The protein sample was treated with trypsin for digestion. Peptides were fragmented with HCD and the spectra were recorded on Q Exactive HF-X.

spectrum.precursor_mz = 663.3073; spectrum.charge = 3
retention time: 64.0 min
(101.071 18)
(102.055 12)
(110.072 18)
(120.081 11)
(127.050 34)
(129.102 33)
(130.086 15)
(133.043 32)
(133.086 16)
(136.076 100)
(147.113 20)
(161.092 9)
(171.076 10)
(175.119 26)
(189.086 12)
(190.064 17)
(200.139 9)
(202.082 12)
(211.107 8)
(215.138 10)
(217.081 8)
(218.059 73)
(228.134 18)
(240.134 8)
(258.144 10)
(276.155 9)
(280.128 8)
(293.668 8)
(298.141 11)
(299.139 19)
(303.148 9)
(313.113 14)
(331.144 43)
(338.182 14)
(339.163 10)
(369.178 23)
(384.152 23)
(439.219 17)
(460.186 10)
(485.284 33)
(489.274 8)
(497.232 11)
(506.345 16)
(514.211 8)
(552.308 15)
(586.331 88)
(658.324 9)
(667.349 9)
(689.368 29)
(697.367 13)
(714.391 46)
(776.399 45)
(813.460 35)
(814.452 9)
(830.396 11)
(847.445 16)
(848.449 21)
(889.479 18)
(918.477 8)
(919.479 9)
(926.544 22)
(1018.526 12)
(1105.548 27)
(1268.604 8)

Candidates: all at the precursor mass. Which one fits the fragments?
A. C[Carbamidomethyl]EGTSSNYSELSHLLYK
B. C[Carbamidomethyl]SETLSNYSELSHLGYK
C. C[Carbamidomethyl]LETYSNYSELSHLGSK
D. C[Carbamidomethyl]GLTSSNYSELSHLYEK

C[Carbamidomethyl]GLTSSNYSELSHLYEK, candidate D.

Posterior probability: 0.99
Identified fragments: 102.055 = Imm-E; 110.072 = Imm-H; 129.102 = y1-H2O; 130.086 = y1-NH3; 133.043 = a1; 136.076 = Imm-Y; 147.113 = y1; 161.092 = internal TS-CO; 171.076 = internal TS-H2O; 189.086 = internal TS; 190.064 = a2; 202.082 = internal SN; 211.107 = y3-H2O²⁺; 215.138 = internal LT; 217.081 = internal SE; 218.059 = b2; 258.144 = y2-H2O; 276.155 = y2; 303.148 = a3; 331.144 = b3; 338.182 = internal LSH; 439.219 = y3; 552.308 = y4; 689.368 = y5; 776.399 = y6; 889.479 = y7; 1018.526 = y8; 1105.548 = y9; 1268.604 = y10